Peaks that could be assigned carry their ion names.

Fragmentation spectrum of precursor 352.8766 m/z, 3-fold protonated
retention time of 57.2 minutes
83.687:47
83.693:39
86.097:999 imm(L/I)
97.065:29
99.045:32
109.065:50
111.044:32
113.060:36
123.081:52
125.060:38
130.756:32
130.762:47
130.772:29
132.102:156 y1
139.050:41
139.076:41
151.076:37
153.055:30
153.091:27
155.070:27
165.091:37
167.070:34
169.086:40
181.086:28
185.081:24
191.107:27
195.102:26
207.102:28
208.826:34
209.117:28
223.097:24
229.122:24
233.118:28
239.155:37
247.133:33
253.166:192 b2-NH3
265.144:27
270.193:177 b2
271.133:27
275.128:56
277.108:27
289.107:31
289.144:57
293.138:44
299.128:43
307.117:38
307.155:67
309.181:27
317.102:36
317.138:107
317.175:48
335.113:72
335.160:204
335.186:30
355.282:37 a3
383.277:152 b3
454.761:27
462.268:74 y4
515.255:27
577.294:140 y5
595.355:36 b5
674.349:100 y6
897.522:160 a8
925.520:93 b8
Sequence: LRLPDRSSL, probability 0.99
Modified residues: none
Monoisotopic mass: 1055.6087 Da
Error: -0.7 ppm
Explained intensity: 52%
Backbone bonds with an ion: 5 of 8
Source protein: Pericentrin (PCNT, O95613)
Position in protein: 2509-2517
Precursor neutral mass: 1055.608 Da
Stretches of unproven order: L1-R2, R6-S8

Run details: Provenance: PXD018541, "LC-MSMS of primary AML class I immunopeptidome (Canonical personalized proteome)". In terms of species, the sample is from Homo sapiens. Recorded for this sample: material: leukemic blasts; clinical group: acute myeloid leukemia; extract: MHC class I peptides. Note that the peptides were measured with no protease digestion. Measured on Q Exactive HF.